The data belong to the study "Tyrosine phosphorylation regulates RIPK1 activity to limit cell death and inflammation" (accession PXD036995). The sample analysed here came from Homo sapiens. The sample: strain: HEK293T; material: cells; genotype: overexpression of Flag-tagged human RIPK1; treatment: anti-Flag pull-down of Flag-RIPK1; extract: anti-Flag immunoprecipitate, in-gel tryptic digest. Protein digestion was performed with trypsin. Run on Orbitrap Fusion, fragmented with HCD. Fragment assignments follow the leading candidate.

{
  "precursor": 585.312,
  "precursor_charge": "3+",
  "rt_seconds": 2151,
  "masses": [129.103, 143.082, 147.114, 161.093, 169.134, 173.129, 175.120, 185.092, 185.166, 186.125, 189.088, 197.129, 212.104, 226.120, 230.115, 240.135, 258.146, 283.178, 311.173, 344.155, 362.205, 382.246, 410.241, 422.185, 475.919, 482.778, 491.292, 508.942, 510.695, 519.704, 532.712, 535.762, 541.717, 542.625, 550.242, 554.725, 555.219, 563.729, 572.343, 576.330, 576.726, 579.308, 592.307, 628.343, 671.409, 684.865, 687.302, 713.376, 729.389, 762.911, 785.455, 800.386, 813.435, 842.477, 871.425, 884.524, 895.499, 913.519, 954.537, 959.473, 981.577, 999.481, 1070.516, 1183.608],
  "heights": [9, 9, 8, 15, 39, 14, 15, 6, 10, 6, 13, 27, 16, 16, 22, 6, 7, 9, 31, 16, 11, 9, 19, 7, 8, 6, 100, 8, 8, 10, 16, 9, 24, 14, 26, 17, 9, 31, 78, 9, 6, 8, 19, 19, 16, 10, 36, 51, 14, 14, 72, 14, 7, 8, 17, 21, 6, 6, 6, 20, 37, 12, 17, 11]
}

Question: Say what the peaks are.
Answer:
| m/z | ion |
|---|---|
| 713.376 | y12^2+ |
| 687.302 | y5 |
| 311.173 | b4-H2O |
| 550.242 | y4 |
| 230.115 | b3 |
| 592.307 | y10^2+ |
| 1070.516 | y9 |
| 871.425 | y7 |
| 344.155 | y5^2+ |
| 212.104 | b3-H2O |
| 175.120 | y1 |
| 800.386 | y6 |
| 762.911 | y13^2+ |
| 542.625 | y14^3+ |
| 999.481 | y8 |
| 1183.608 | y10 |
| 684.865 | y11^2+ |
| 535.762 | y9^2+ |
| 579.308 | prec-H2O^3+ |
| 508.942 | y13^3+ |
| 422.185 | y3 |
| 813.435 | y14^2+ |
| 258.146 | int TVG |
| 240.135 | int TVG-H2O |
| 954.537 | b10 |

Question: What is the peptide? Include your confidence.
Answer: GATVGK[+57.0215]LAQALHQC[+57.0215]SR
How sure: strong